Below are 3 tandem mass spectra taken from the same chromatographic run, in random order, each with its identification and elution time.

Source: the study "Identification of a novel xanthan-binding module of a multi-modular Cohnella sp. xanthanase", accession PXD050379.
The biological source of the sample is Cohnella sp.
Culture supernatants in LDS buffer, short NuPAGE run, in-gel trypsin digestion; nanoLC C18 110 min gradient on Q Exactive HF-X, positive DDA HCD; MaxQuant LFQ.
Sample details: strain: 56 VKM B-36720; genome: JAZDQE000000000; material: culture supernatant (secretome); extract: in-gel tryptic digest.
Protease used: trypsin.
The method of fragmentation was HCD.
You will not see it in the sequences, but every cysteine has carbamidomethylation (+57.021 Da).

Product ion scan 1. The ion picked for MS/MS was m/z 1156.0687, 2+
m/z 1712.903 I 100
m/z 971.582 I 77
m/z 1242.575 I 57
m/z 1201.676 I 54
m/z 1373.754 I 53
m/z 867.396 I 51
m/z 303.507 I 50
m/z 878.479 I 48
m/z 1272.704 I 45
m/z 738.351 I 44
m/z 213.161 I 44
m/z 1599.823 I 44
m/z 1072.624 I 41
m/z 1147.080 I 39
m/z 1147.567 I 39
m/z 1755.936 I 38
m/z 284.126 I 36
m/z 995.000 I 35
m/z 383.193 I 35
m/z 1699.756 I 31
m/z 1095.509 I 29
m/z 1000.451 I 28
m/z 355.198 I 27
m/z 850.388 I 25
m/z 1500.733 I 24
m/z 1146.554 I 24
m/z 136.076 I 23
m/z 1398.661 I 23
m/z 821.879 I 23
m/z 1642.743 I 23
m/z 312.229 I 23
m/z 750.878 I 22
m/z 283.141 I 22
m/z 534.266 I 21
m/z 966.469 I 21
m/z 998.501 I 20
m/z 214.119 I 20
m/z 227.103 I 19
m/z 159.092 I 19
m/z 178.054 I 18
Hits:
#1 LVVWNGPM(+15.99)GVFEVEGFSNGTR, 0.99
Peak assignments:
159.092  imm(W)
213.161  b2
312.229  b3
534.266  y5
738.351  y7
821.879  y15++
850.388  y16++
867.396  y8
966.469  y9
1000.451  y18++
1095.509  y10
1147.567  prec-NH3++
1242.575  y11
1398.661  y13
1642.743  y15
1699.756  y16
Retention time: 60.0 min

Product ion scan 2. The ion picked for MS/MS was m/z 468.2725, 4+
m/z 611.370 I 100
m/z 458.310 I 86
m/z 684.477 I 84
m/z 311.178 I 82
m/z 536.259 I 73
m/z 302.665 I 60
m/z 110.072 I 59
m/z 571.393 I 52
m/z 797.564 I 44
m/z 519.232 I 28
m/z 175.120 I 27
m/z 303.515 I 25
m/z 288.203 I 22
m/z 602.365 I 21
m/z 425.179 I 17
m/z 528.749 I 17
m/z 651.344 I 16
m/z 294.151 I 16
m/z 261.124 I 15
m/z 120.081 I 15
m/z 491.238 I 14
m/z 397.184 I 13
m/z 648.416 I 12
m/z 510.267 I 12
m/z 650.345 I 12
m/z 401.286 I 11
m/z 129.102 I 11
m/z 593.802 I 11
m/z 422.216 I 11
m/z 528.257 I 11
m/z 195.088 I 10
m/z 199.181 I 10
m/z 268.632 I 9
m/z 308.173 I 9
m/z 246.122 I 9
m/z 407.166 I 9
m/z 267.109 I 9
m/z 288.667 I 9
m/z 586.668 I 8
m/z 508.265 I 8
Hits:
#1 LGHNNIGTEHILLGLIR, 0.99
Peak assignments:
110.072  imm(H)
175.120  y1
195.088  int. GH
267.109  int. EH
268.632  b5++
288.203  y2
308.173  b3
401.286  y3
422.216  b4
425.179  int. GTEH
458.310  y4
508.265  a5
519.232  b5-NH3
528.257  b10-H2O++
528.749  b10-NH3++
536.259  b5
571.393  y5
593.802  b11++
602.365  y11-H2O++
611.370  y11++
650.345  b12++
684.477  y6
797.564  y7
Retention time: 53.4 min

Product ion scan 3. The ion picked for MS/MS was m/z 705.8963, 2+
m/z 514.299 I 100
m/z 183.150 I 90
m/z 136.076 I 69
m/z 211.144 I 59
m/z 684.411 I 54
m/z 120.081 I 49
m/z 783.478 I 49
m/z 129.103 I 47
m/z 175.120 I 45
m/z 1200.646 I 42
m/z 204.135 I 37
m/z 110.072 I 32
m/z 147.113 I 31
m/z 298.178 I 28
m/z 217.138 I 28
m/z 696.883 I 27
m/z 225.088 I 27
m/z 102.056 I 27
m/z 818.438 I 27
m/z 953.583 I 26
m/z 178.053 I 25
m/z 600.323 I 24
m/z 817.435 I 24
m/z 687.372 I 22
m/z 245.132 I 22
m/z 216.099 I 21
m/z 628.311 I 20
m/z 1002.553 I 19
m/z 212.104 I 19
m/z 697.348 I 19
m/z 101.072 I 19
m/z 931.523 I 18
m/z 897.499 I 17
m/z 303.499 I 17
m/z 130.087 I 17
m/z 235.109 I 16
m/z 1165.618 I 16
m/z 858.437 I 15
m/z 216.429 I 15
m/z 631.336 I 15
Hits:
#1 PLSCGIVGLPNVGK, 0.99
Peak assignments:
129.103  y1-H2O
130.087  y1-NH3
147.113  y1
183.150  a2
204.135  y2
211.144  b2
212.104  int. PN
298.178  b3
514.299  y5
600.323  a6
628.311  b6
684.411  y7
696.883  prec-H2O++
783.478  y8
897.499  b9
953.583  y10
1200.646  y12
Retention time: 51.8 min